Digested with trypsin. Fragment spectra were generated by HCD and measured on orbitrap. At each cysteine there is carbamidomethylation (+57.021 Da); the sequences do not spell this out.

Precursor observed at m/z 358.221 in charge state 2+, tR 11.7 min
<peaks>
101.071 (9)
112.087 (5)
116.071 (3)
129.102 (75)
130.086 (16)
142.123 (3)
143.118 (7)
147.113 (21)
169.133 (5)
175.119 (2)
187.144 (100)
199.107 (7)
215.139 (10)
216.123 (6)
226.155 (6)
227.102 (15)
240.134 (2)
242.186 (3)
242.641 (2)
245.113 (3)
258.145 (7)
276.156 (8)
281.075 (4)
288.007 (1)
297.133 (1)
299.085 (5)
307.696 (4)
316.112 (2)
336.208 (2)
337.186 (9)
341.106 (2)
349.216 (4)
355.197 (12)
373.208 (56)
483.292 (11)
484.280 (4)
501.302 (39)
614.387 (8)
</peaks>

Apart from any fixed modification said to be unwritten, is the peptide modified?
Nope.

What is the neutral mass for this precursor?
(m/z − 1.00728) × 2 = 714.427 Da.

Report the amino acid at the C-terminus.
Lysine, symbol K.

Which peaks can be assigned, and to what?
147.113 (y1), 501.302 (y5), 614.387 (y6), 307.696 (y6++), 215.139 (b2), 373.208 (b4), 129.102 (y1-H2O), 130.086 (y1-NH3), 226.155 (y2-H2O), 483.292 (y5-H2O), 484.280 (y5-NH3), 242.641 (y5-NH3++), 355.197 (b4-H2O), 187.144 (a2), 349.216 (parent-H2O++), 240.134 (int TGV-H2O), 258.145 (int TGV)

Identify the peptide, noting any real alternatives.
1. TITGVPK (confidence 0.85)

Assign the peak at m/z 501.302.
Ion y5 is the peak at m/z 501.302: the last 5 residues (TGVPK), charge 1+.

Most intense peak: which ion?
m/z 187.144 is assigned as a2, that is, the first 2 residues (TI), charge 1+, minus CO.

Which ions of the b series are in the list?
b2 and b4.

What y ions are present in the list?
y1, y5 and y6.